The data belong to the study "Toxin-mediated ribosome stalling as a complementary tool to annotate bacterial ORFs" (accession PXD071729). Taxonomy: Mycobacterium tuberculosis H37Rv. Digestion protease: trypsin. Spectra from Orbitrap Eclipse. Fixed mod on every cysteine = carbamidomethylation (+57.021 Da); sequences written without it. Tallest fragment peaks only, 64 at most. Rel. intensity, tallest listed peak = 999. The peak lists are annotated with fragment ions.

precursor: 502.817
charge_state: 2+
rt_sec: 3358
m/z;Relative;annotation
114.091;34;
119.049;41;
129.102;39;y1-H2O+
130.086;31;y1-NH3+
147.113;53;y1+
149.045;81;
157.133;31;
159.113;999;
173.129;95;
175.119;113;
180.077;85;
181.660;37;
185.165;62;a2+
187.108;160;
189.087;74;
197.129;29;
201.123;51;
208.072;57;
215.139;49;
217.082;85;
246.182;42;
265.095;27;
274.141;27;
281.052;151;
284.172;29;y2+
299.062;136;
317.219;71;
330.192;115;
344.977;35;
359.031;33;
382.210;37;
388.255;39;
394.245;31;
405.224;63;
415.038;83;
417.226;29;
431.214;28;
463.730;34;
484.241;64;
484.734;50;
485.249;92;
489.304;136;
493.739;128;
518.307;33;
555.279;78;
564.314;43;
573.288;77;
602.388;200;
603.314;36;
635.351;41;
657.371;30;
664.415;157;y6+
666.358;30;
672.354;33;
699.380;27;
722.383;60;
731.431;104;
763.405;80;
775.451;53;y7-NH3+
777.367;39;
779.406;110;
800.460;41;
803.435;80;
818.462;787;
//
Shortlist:
  VLQPLGLHK (confidence 0.90)
Formula: C47H81N13O11
Monoisotopic mass: 1003.6179 Da
Explained intensity: 7%
Organism: Mycobacterium tuberculosis
Observed mass: 1003.619 Da
Order not fixed by the main ion series: V1-Q3, P4-L7
Likely co-fragmented peptide: SVSELTAAVK [z=2] - 187.108 (b2+) | 246.182 (y2+) | 274.141 (b3+) | 317.219 (y3+) | 388.255 (y4+) | 489.304 (y5+) | 602.388 (y6+) | 731.431 (y7+) | 818.462 (y8+)